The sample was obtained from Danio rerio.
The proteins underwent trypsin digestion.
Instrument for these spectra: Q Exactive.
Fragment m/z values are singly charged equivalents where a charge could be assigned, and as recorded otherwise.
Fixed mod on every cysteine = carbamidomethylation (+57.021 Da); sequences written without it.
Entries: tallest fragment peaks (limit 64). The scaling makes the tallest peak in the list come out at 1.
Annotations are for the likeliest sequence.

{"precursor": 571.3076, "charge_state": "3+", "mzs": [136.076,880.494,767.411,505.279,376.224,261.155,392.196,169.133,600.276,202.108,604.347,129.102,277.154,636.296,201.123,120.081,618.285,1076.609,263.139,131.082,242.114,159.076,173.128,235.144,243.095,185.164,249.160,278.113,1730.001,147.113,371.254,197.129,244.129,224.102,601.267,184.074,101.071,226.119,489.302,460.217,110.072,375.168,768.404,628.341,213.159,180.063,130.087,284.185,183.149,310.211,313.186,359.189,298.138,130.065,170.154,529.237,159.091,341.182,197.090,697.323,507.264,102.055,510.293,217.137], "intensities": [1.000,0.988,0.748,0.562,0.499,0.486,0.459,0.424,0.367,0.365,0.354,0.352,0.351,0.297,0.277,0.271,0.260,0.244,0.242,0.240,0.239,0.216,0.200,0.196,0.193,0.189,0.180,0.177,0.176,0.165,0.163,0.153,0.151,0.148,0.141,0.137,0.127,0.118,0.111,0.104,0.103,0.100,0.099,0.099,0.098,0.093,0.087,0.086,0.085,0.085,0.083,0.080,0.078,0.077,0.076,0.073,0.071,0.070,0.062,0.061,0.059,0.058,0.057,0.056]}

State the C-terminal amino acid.
K = lysine.

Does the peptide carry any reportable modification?
No reportable modification.

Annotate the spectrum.
y1 +K 147.11, y2 +N 261.16, y2++ 131.08, y3 +M 392.20, y4 +L 505.28, y5 +V 604.35, y6 +Y 767.41, y7 +I 880.49, y9 +PV 1076.61, b2 +AS 159.08, b4 +TV 359.19, b6 +YN 636.30, y1-H2O 129.10, y1-NH3 130.09, y2-NH3 244.13, y3-NH3 375.17, b3-H2O 242.11, b4-H2O 341.18, b6-H2O 618.29, int PV-CO 169.13, int TV-CO 173.13, int VI-CO 185.16, int PV 197.13, int TV 201.12, int VI 213.16, int VY-CO 235.14, int IY-CO 249.16, int VY 263.14, int IY 277.15, int YN 278.11, int PVI 310.21, int VIY 376.22, int YVLM 507.26, immonium Y 136.08

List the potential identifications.
ASTVYNPVIYVLMNK [0.99]

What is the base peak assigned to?
You are looking at immonium Y at m/z 136.076, which corresponds to the immonium ion of tyrosine.